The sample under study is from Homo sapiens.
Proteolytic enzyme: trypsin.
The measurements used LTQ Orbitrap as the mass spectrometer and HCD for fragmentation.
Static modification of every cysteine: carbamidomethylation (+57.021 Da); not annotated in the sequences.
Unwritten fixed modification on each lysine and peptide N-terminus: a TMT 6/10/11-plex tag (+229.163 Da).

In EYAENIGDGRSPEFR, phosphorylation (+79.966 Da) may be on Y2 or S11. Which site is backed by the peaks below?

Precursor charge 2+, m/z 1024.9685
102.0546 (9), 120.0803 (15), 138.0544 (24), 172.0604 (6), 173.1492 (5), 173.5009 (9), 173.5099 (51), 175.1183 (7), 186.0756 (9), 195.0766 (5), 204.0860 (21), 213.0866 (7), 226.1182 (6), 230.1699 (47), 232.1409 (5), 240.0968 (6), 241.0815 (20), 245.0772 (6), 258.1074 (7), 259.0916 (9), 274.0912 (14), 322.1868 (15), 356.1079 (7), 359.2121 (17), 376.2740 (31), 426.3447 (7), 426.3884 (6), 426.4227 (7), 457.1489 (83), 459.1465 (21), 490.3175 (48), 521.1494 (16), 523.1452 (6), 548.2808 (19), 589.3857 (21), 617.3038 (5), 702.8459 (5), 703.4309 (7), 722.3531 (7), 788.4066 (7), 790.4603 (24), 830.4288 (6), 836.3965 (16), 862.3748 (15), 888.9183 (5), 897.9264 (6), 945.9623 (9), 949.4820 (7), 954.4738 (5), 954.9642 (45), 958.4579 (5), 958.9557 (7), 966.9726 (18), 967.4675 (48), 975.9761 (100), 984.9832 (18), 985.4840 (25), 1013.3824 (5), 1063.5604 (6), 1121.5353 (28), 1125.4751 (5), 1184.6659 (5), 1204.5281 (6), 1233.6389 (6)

S11 bears the modification, and the peptide is EYAENIGDGRS(+79.97)PEFR. S11 fits b5 at 836.3965, b6 at 949.4820 and b8 at 1121.5353; the alternative, Y2, fails to.

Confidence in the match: 99%
Annotation: imm. E 102.05, imm. F 120.08, y1 175.12, intact tag 230.17, y2 322.19, b1 359.21, y4 548.28, y5-H3PO4 617.30, b4 722.35, y7-H3PO4 830.43, b5 836.40, b14-H3PO4(2+) 888.92, b6 949.48, prec-H3PO4(2+) 975.98, b8 1121.54